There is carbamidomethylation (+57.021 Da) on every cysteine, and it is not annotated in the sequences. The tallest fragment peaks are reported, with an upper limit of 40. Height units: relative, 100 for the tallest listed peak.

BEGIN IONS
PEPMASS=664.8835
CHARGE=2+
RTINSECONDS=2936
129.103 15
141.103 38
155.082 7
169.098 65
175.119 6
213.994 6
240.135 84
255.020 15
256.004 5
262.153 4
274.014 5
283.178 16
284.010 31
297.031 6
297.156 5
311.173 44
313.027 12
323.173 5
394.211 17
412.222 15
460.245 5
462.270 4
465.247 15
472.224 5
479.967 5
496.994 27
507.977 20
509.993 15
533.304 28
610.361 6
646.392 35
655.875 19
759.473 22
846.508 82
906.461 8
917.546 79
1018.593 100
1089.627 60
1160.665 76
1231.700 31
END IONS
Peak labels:
175.119,y1+ +R
262.153,y2+ +S
462.270,y4+ +SI
533.304,y5+ +A
646.392,y6+ +L
759.473,y7+ +L
846.508,y8+ +S
917.546,y9+ +A
1018.593,y10+ +T
1089.627,y11+ +A
1160.665,y12+ +A
1231.700,y13+ +A
169.098,b2+ +PA
240.135,b3+ +A
311.173,b4+ +A
412.222,b5+ +T
394.211,b5-H2O+
465.247,b6-H2O+
141.103,a2+
283.178,a4+
655.875,precursor-H2O++
Proposed peptide: PAAATASLLASISR
How sure: very strong, 99%
Modified residues: none
Mass error: +4.9 ppm
Share of listed intensity explained: 81%
Bond coverage: 12 of 13
Protein: Autophagy-related protein 9B (ATG9B, Q674R7)
Organism: Homo sapiens
Residues the ladder does not order: S11-I12

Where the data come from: Species: Homo sapiens. Precursors were fragmented using HCD.